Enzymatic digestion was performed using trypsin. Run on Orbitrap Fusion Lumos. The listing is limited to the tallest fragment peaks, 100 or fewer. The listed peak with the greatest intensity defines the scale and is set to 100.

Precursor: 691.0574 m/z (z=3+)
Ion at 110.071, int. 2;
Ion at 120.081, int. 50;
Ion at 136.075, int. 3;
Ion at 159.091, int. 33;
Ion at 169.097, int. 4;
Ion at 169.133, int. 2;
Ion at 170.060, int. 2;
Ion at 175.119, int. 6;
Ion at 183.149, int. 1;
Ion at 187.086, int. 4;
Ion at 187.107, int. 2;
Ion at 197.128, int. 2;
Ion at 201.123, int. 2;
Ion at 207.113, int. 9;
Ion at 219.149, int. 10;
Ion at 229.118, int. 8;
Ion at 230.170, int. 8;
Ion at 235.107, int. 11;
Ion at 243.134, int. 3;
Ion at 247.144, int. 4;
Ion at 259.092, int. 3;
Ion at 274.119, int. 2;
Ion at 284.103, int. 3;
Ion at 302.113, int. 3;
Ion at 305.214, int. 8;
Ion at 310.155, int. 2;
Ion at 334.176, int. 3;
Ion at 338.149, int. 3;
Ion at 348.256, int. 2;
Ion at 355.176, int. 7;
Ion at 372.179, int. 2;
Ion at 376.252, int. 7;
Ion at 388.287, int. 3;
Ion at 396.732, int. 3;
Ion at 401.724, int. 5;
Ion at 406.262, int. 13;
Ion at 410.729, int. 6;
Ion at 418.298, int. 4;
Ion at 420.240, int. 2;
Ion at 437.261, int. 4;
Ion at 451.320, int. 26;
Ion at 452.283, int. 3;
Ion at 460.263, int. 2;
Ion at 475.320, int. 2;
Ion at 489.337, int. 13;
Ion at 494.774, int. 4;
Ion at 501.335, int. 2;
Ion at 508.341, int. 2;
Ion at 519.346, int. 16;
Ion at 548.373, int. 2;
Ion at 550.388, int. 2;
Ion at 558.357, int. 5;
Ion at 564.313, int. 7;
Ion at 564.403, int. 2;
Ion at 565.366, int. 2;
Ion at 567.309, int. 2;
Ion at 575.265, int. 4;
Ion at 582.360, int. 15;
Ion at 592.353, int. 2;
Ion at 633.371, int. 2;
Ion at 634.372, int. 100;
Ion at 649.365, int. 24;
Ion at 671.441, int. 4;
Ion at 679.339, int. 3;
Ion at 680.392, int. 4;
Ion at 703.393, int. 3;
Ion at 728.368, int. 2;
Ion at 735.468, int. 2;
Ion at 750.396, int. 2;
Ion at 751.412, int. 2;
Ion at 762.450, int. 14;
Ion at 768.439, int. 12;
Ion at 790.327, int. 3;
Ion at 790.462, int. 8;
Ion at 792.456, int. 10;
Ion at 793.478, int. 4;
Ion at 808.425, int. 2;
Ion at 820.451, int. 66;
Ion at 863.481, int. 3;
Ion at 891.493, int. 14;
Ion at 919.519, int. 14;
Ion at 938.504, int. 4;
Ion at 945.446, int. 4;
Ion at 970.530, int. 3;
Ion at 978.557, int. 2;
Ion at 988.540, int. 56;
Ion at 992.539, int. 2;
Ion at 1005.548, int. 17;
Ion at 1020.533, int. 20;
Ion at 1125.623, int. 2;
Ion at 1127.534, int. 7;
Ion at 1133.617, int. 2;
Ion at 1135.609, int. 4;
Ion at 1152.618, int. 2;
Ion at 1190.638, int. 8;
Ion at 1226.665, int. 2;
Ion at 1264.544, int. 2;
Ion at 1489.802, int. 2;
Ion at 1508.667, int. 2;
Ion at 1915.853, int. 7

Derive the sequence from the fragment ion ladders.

The precursor, m/z 691.0574 with charge state 3+, has neutral mass 2070.150 Da.

y ladder (C-terminus first), start = water + proton (19.018):
y1 451.320: +432.302 = K(+304.21)
y2 582.360: +131.040 = M
y3 768.439: +186.079 = W
Gap from the last y ion to MH+: 1302.72 = residues not identified by this step

With a proton (1.007) as the starting point, the b ladder from the N-terminus reads:
b1 376.252: +375.245 = A with the terminal +304.21
b2 489.337: +113.085 = L/I
b3 649.365: +160.028 = C(+57.02)
b4 762.450: +113.085 = L/I
b5 891.493: +129.043 = E
b6 1020.533: +129.040 = E
b7 1133.617: +113.084 = L/I
b8 1190.638: +57.021 = G
b10 1489.802: +299.164 = tentatively L/I + W, order unknown
Remaining mass between the last b ion and MH+ - H2O: 563.35 = tentatively K(+304.21) + M, order unknown

From b 1190.638, y 768.439 and the neutral mass: 113.09 = L/I

Spectrum assigned to (+304.21)-AIC(+57.02)IEEIGIWMK(+304.21) (calc. 2070.150 Da). The steps do not tell L from I, so the letters chosen there are not shown by the ladders.

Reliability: confident, 99%
Fragment matches:
| m/z | ion |
|---|---|
| 451.320 | y1 |
| 582.360 | y2 |
| 768.439 | y3 |
| 376.252 | b1 |
| 489.337 | b2 |
| 649.365 | b3 |
| 762.450 | b4 |
| 891.493 | b5 |
| 1020.533 | b6 |
| 1133.617 | b7 |
| 1190.638 | b8 |
| 1489.802 | b10 |
| 751.412 | y3-17 |
| 703.393 | y9-17^2+ |
| 348.256 | a1 |
| 992.539 | a6 |
| 372.179 | internal IEE |
| 159.091 | W immonium |
| 305.214 | tag ion |